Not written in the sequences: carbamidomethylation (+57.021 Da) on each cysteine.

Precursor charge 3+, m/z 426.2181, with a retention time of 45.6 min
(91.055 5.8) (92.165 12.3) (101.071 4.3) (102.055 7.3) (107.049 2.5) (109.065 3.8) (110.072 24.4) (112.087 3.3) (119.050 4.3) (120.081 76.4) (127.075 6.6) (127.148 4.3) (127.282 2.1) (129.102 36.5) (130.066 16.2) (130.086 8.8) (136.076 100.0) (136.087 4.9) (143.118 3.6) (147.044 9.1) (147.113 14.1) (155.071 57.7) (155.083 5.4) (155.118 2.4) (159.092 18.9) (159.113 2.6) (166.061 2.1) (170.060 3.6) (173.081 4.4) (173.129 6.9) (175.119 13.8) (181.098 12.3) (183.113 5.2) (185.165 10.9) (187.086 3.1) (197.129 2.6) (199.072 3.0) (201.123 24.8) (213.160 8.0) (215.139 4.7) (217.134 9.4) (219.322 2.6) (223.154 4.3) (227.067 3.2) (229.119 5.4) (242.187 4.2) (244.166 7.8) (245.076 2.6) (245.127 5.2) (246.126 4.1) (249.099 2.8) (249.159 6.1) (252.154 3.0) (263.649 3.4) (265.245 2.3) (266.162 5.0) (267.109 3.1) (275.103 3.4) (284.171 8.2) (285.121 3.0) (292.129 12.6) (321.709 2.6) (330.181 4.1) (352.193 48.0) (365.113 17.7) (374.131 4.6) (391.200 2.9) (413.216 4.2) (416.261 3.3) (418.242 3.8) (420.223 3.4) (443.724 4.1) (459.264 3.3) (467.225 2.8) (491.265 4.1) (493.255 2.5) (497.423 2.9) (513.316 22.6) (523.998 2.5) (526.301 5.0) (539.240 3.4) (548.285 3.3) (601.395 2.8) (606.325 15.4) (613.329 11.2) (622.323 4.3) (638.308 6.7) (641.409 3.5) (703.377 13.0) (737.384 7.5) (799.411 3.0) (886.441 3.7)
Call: YQVSWSLEHK
Conf.: firm
Not ruled out: -
Monoisotopic mass: 1275.6248 Da; Error: +6.0 ppm; Observed mass: 1275.632 Da
Assigned peaks: immonium Y at 136.076; y(1)-H2O at 129.102; immonium H at 110.072; immonium W at 159.092; y(1) at 147.113; b(2) at 292.129; y(5) at 613.329; y(1)-NH3 at 130.086; y(2) at 284.171; immonium E at 102.055; y(4) at 526.301; y(2)-H2O at 266.162; immonium Q at 101.071; y(3) at 413.216; y(7)++ at 443.724; y(7) at 886.441; b(2)-NH3 at 275.103; y(4)++ at 263.649; y(9)-H2O++ at 548.285; y(6) at 799.411; b(3) at 391.200; internal-SLEH at 467.225; y(8)++ at 493.255

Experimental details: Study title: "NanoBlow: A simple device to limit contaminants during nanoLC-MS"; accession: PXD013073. Organism of origin: Mus musculus. Conditions of this sample: material: brain tryptic digest; dose: 100 ng peptide injected. Digested with trypsin. Acquisition details: instrument Q Exactive, fragmentation HCD.